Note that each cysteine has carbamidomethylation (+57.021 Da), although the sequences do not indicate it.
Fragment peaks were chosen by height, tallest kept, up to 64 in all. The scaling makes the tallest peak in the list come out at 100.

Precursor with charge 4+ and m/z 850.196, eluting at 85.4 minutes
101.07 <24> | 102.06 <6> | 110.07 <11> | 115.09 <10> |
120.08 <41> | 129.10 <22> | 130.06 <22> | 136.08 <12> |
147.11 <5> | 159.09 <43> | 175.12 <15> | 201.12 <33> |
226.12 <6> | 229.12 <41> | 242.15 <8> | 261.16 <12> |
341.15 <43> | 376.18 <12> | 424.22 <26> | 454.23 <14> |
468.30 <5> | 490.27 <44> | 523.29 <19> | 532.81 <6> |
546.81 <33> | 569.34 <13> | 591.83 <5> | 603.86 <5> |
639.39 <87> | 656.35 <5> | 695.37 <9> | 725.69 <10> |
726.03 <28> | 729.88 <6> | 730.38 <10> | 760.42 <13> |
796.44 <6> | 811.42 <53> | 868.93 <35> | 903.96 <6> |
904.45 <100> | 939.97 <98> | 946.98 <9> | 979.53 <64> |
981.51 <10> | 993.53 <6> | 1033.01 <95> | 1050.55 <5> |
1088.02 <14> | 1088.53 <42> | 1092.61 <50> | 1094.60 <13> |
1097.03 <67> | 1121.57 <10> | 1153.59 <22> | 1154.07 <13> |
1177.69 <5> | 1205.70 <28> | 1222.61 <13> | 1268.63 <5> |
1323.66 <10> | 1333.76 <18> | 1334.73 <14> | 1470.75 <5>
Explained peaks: 101.07 imm Q; 102.06 imm E; 115.09 a2; 120.08 imm F; 136.08 imm Y; 159.09 imm W; 175.12 y1; 201.12 internal LS; 226.12 internal QP; 229.12 internal DL; 242.15 internal IQ; 341.15 internal PQD; 454.23 internal PQDL; 468.30 y4; 490.27 b9(2+); 546.81 b10(2+); 569.34 y5; 591.83 y11(2+); 639.39 b6; 656.35 y12(2+); 695.37 internal PQDLIQ; 729.88 y13(2+); 730.38 y13(2+) 13C; 760.42 b13(2+); 811.42 y14(2+); 868.93 y15(2+); 904.45 y16(2+); 939.97 y17(2+); 979.53 b9; 981.51 y9-NH3; 1033.01 y18(2+); 1088.53 y19-NH3(2+); 1092.61 b10; 1094.60 y10-NH3; 1097.03 y19(2+); 1153.59 y20(2+); 1205.70 b11; 1333.76 b12
Likeliest peptide: AAIRVQPQDLIQWAADYFEALSRGETPPVR
Confidence: confident, 99%
Protein: Ropporin-1A (ROPN1, Q9HAT0); Protein positions: 24-53; Precursor neutral mass: 3396.755 Da; Order not fixed by the main ion series: A1-Q6, P7-D9, A20-E25, P27-V29

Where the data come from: The sample analysed here came from Homo sapiens. Recorded for this sample: material: ejaculated spermatozoa. Proteins were subjected to digestion with trypsin. Which fragmentation method? HCD.